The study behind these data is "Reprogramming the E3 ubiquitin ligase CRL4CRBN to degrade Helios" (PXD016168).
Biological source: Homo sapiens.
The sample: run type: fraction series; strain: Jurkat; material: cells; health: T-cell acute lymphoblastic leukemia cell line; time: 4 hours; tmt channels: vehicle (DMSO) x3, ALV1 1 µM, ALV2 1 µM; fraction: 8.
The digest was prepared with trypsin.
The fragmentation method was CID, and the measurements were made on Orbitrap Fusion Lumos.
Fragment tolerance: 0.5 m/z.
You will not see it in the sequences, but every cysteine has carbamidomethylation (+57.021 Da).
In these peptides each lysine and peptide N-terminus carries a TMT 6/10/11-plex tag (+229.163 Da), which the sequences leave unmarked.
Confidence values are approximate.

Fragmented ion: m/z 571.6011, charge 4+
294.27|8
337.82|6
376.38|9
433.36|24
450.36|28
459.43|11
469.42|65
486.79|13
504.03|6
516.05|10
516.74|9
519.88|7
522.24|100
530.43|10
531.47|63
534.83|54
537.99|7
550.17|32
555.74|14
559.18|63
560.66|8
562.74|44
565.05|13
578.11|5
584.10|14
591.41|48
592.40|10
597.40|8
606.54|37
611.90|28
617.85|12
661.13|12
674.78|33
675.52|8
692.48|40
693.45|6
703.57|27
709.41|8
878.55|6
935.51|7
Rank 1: KPLTLSLHGWTGTGK (confident)
PTMs: only the fixed ones
Monoisotopic mass: 2282.3719 Da
Precursor error: +1.5 ppm
Matched intensity: 48%
Taxon: Homo sapiens
Measured neutral mass: 2282.375 Da
Peak assignments:
* 294.27 = b1^2
* 376.38 = y1
* 433.36 = y2
* 459.43 = y7-H2O^2
* 469.42 = b9^3
* 531.47 = b10^3
* 550.17 = b6^2
* 591.41 = y4
* 592.40 = y4 isotope
* 597.40 = b7-H2O^2
* 606.54 = b7^2
* 617.85 = b13^3
* 674.78 = b8^2
* 692.48 = y5
* 703.57 = b9^2
* 878.55 = y6
* 935.51 = y7